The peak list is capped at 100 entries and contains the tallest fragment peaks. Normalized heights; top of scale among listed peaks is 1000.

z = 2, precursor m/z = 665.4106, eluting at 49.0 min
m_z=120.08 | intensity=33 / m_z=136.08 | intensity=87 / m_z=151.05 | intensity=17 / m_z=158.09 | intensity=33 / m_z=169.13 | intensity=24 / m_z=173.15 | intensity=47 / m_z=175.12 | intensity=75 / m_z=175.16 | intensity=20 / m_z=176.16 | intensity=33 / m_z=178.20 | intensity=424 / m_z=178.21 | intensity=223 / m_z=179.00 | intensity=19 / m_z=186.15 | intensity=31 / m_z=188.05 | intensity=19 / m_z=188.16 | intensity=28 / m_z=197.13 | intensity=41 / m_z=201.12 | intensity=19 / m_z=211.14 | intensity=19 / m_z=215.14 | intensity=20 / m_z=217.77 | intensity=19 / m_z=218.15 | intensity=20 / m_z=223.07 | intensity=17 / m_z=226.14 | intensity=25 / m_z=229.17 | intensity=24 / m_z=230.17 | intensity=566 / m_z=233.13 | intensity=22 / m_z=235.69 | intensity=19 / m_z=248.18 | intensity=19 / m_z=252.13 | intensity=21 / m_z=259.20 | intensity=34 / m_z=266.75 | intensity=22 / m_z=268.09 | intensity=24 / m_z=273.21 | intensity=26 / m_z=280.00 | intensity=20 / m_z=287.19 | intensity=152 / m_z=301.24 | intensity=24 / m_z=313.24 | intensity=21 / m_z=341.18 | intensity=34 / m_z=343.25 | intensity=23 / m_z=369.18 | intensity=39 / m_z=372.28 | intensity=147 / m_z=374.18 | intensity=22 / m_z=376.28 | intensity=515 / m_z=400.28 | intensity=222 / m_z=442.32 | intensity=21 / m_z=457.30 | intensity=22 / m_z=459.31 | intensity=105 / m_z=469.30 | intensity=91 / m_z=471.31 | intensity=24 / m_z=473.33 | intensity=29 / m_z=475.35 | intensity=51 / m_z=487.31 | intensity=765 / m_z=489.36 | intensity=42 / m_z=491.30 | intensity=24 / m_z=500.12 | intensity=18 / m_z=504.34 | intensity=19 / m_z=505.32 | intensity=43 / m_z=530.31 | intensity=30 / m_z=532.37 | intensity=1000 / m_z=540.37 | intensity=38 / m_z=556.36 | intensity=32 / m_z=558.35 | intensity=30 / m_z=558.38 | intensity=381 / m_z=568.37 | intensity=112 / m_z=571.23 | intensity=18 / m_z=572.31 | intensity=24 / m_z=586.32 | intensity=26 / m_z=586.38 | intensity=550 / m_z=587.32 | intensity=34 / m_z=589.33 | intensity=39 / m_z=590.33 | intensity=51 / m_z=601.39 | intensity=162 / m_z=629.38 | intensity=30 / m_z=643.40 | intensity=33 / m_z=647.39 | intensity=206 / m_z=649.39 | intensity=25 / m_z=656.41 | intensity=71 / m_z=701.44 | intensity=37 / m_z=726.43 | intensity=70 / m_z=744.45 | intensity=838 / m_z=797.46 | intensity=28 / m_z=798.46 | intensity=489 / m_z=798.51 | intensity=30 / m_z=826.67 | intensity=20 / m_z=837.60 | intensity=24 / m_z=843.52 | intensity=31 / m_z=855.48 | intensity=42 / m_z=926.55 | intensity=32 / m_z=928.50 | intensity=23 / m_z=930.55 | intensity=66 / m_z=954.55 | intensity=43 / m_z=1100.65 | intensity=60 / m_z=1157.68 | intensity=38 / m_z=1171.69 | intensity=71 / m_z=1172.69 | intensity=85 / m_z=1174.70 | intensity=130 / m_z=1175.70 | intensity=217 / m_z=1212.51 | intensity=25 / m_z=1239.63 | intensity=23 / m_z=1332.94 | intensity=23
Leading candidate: [+229.1629]-GLSVPN[+0.9840]GVK[+229.1629], probability 0.99
Formula: C54[13C]8H106N12[15N]2O17; Calculated mass: 1328.8069 Da; Cleavages seen: 8 of 8; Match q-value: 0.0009; Source protein: Disabled homolog 2 (Dab2, P98078); Species: Mus musculus; Observed mass: 1328.807 Da; Order taken from the database: none
Explained peaks: y1+ +K[+229.1629] = 376.28, y2+ +V = 475.35, y3+ +G = 532.37, y4+ +N[+0.9840] = 647.39, y5+ +P = 744.45, y6+ +V = 843.52, y7+ +S = 930.55, b1+ +[+229.1629]-G = 287.19, b2+ +L = 400.28, b3+ +S = 487.31, b4+ +V = 586.38, b6+ +PN[+0.9840] = 798.46, b7+ +G = 855.48, b8+ +V = 954.55, y4-H2O+ = 629.38, b3-H2O+ = 469.30, b4-H2O+ = 568.37, a1+ = 259.20, a2+ = 372.28, a3+ = 459.31, a4+ = 558.38, a8+ = 926.55, precursor-H2O++ = 656.41, internal-VP-CO = 169.13, internal-VP = 197.13, internal-LS = 201.12, internal-VPN[+0.9840]G = 369.18, intact tag = 230.17

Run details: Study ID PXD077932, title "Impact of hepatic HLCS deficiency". Source organism: Mus musculus. Protease: trypsin. Recorded with HCD fragmentation (instrument: Orbitrap Fusion Lumos).